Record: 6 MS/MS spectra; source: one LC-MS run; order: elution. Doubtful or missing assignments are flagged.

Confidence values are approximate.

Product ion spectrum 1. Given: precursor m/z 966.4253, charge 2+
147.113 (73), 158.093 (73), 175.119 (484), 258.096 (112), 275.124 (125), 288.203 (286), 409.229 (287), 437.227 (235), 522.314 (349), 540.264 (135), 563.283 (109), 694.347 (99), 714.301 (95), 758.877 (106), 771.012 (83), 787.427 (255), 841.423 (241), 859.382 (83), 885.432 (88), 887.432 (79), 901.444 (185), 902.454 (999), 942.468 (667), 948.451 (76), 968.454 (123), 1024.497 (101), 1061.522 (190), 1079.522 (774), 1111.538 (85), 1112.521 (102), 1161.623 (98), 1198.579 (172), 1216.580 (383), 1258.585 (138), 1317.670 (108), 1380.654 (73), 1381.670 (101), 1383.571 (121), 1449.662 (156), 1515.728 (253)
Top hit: NTPC[Carbamidomethyl]AEFSHSYDIPHR picked at isotope +1
Estimated probability: 0.65
Close rivals: N[Deamidated]TPC[Carbamidomethyl]AEFSHSYDIPHR, 0.25
Deamidation and a 13C precursor both add about 1 Da.
Peaks accounted for, assuming the first: 158.093 y1-NH3; 175.119 y1; 409.229 y3; 522.314 y4; 887.432 y7; 1024.497 y8; 1111.538 y9; 1258.585 y10

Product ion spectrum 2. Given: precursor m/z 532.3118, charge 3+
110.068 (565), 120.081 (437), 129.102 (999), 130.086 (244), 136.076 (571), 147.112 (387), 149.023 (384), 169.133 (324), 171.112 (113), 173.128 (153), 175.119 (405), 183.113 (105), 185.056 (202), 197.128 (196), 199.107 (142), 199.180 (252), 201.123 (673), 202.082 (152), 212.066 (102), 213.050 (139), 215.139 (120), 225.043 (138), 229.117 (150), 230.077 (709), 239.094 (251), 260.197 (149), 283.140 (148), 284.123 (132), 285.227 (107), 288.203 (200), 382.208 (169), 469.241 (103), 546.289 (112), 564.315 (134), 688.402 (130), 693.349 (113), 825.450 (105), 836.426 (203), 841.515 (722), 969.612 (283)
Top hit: DNVTPVKPANVSIIK
Estimated probability: 0.90
Peaks accounted for: 129.102 y1-H2O; 130.086 y1-NH3; 147.112 y1; 202.082 a2; 212.066 b2-H2O; 213.050 b2-NH3; 230.077 b2; 260.197 y2; 283.140 internal-PAN; 382.208 internal-PANV; 469.241 internal-PANVS; 841.515 y8; 969.612 y9

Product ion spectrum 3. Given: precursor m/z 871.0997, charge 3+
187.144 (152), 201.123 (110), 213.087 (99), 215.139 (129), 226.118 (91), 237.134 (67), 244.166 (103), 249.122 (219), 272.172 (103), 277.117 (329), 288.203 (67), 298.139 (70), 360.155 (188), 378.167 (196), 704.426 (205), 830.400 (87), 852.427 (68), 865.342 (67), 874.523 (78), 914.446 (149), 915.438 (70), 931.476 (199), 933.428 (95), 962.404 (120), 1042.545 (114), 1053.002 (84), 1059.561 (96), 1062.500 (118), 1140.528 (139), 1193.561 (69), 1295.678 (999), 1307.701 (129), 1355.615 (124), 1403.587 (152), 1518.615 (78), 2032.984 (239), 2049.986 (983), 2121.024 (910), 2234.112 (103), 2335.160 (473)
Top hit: FETLAGGYASGFN[Deamidated]HVKPNEYRPR
Estimated probability: 0.80
Peaks accounted for: 187.144 internal-TL-CO; 215.139 internal-TL; 237.134 internal-HV; 249.122 a2; 272.172 y2; 277.117 b2; 360.155 b3-H2O; 378.167 b3; 914.446 y7-NH3; 931.476 y7; 1042.545 y8-NH3; 1059.561 y8; 2049.986 y18; 2121.024 y19; 2234.112 y20; 2335.160 y21

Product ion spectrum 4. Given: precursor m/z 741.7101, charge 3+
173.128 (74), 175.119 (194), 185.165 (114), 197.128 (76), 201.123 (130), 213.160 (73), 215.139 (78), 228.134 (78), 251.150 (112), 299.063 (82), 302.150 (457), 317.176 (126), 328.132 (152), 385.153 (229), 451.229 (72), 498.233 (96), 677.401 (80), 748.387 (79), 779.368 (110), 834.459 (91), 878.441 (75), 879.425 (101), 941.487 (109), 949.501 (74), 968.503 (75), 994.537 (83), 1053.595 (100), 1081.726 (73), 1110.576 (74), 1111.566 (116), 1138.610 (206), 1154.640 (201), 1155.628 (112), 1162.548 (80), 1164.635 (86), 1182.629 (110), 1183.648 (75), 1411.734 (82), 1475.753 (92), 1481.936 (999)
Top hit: C[Pyro-carbamidomethyl]ALGIIHPNSDIDGM[Oxidation]EILKK
Estimated probability: 0.40
Peaks accounted for: 328.132 b3; 385.153 b4; 498.233 b5; 748.387 b7; 834.459 y7; 949.501 y8; 1411.734 y13-CH4SO; 1475.753 y13

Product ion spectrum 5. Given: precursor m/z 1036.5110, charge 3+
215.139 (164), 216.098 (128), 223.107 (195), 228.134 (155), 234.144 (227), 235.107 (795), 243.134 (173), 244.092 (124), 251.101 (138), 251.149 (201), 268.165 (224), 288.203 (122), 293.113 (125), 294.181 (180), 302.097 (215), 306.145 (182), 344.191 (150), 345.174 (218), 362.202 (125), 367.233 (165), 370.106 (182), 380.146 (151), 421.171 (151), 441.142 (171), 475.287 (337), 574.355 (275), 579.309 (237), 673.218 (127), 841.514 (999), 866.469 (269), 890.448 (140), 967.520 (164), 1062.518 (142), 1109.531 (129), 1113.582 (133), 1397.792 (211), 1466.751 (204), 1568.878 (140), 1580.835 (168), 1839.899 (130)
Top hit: SFADDFSYEISDYGIEADKLPAVVIQSK
Estimated probability: 0.90
Peaks accounted for: 215.139 internal-EI-CO; 216.098 internal-QS; 223.107 internal-SY-CO; 234.144 y2; 235.107 b2; 243.134 internal-EI; 251.101 internal-SY; 268.165 internal-PAV; 293.113 internal-YE; 302.097 internal-ADD; 306.145 b3; 344.191 y3-H2O; 345.174 y3-NH3; 362.202 y3; 367.233 internal-PAVV; 380.146 internal-SYE; 421.171 b4; 475.287 y4; 574.355 y5; 841.514 y8; 1397.792 y13

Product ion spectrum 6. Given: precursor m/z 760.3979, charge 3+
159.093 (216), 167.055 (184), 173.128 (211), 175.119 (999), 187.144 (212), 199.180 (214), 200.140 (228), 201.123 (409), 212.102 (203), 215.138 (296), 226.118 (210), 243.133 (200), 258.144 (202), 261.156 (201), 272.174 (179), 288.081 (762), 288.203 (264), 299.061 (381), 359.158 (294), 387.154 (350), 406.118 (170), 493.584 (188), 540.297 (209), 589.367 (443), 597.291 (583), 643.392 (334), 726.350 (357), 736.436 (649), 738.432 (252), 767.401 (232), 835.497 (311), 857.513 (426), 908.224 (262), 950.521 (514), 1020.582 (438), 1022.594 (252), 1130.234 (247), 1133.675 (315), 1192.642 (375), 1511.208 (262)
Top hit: DRDPIQM[Oxidation]TILEDVFSTIIR picked at isotope +1
Estimated probability: 0.90
Close rivals: DRDPIQ[Deamidated]M[Oxidation]TILEDVFSTIIR, 0.10
Deamidation and a 13C precursor both add about 1 Da.
Peaks accounted for, assuming the first: 175.119 y1; 288.203 y2; 540.297 y9^2; 589.367 y5; 597.291 b5; 736.436 y6; 835.497 y7; 950.521 y8; 1192.642 y10

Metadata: The analysed material came from Schistosoma mansoni. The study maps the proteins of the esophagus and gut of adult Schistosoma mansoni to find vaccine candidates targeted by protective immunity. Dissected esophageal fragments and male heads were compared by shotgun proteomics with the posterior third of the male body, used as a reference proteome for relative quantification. Recorded for this sample: material: male posterior third (back end); time: adult, 45 days after mouse infection; sex: male. Protease used: trypsin.